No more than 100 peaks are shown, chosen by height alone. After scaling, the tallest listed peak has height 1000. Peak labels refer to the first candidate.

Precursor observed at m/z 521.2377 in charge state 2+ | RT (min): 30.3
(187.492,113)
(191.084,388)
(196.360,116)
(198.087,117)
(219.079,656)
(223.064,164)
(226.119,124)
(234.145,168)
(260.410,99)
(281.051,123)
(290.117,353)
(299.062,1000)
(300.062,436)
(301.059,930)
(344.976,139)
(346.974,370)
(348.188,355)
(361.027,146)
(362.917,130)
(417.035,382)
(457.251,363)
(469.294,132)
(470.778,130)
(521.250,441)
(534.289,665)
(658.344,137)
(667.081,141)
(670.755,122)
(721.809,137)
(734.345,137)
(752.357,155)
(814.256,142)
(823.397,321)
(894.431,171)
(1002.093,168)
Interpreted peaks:
* 534.289 = y5
* 219.079 = b2
* 191.084 = a2
* 348.188 = y3
* 290.117 = b3
* 823.397 = y7
* 894.431 = y8
* 234.145 = y2
* 752.357 = y6
* 734.345 = y6-H2O
* 226.119 = b3-CH4SO
Proposed peptides: {"M[Oxidation]AAW[Dioxidation]SVNSK": 0.90}
PTMs: oxidation on M1 and dioxidation on W4
Calculated mass: 1040.4597 Da
Mass error: +1.1 ppm
Matched intensity: 36%
From protein: Isocitrate dehydrogenase [NADP] (icd, Q8KFH5)
Location: 163-171
Species: Chlorobaculum tepidum
Observed mass: 1040.461 Da

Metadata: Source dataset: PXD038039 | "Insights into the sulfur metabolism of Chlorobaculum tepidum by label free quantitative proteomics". Biological source: Chlorobaculum tepidum TLS. Sample conditions: material: whole cell lysate; time: 40 hours post incubation. Enzymatic digestion was performed using trypsin. Method used for fragmentation: HCD.